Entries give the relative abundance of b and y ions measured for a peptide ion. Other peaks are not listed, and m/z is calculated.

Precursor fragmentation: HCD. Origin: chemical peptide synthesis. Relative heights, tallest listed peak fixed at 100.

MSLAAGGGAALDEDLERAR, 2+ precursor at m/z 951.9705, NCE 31
175.119	66 <y1+>
219.080	15 <b2+>
246.156	14 <y2+>
332.164	31 <b3+>
402.257	20 <y3+>
403.201	23 <b4+>
644.384	97 <y5+>
658.334	13 <y12++>
715.355	27 <y14++>
750.874	30 <y15++>
759.411	25 <y6+>
786.392	39 <y16++>
787.377	18 <b10+>
842.934	16 <y17++>
886.450	30 <y18++>
888.453	100 <y7+>
1003.480	16 <y8+>
1015.488	23 <b12+>
1259.557	19 <b14+>
1315.660	17 <y12+>
1429.703	22 <y14+>
1500.740	27 <y15+>
1657.785	14 <b17+>

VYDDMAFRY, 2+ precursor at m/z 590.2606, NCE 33
182.081	2 <y1+>
263.139	9 <b2+>
338.182	4 <y2+>
378.166	3 <b3+>
485.251	9 <y3+>
493.193	3 <b4+>
556.288	20 <y4+>
687.328	36 <y5+>
802.355	35 <y6+>
917.382	100 <y7+>
1080.446	32 <y8+>

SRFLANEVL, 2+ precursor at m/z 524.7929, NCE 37
132.102	17 <y1+>
231.170	7 <y2+>
244.140	4 <b2+>
391.209	4 <b3+>
409.711	5 <b7++>
504.293	14 <b4+>
575.330	22 <b5+>
689.373	55 <b6+>
818.416	100 <b7+>
917.484	4 <b8+>

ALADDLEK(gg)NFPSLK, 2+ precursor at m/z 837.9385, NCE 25
147.113	15 <y1+>
185.128	33 <b2+>
256.166	13 <b3+>
260.197	8 <y2+>
347.229	13 <y3+>
371.193	12 <b4+>
444.282	100 <y4+>
486.219	21 <b5+>
538.790	2 <y8++>
591.350	25 <y5+>
595.332	7 <y9++>
599.304	14 <b6+>
652.846	11 <y10++>
705.393	40 <y6+>
710.359	35 <y11++>
728.346	15 <b7+>
745.878	83 <y12++>
802.420	14 <y13++>
947.531	44 <y7+>
970.484	18 <b8+>
1076.573	50 <y8+>
1084.527	10 <b9+>
1189.658	22 <y9+>
1231.595	39 <b10+>
1304.684	19 <y10+>
1328.648	3 <b11+>
1415.680	2 <b12+>
1419.711	18 <y11+>
1490.749	21 <y12+>
1528.764	6 <b13+>

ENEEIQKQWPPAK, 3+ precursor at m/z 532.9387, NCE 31
147.113	12 <y1+>
206.631	9 <y4++>
218.150	4 <y2+>
244.093	5 <b2+>
299.671	2 <y5++>
315.203	25 <y3+>
373.135	2 <b3+>
412.255	100 <y4+>
427.748	10 <y7++>
491.777	8 <y8++>
548.319	18 <y9++>
598.335	17 <y5+>
612.840	14 <y10++>
677.362	13 <y11++>
726.393	9 <y6+>
734.383	6 <y12++>
854.488	8 <y7+>
871.416	1 <b7+>

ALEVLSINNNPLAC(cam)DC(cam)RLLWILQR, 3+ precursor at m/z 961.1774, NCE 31
175.119	54 <y1+>
185.128	67 <b2+>
303.178	7 <y2+>
314.171	88 <b3+>
413.239	36 <b4+>
416.262	9 <y3+>
529.346	7 <y4+>
613.356	5 <b6+>
629.366	45 <y9++>
686.880	8 <y10++>
715.425	11 <y5+>
766.895	9 <y11++>
802.413	13 <y12++>
907.482	45 <y14++>
964.503	24 <y15++>
1021.525	28 <y16++>
1027.511	5 <b18++>
1078.546	57 <y17++>
1084.054	7 <b19++>
1135.088	33 <y18++>
1178.604	100 <y19++>
1235.146	57 <y20++>
1257.725	13 <y9+>
1284.681	18 <y21++>
1349.202	7 <y22++>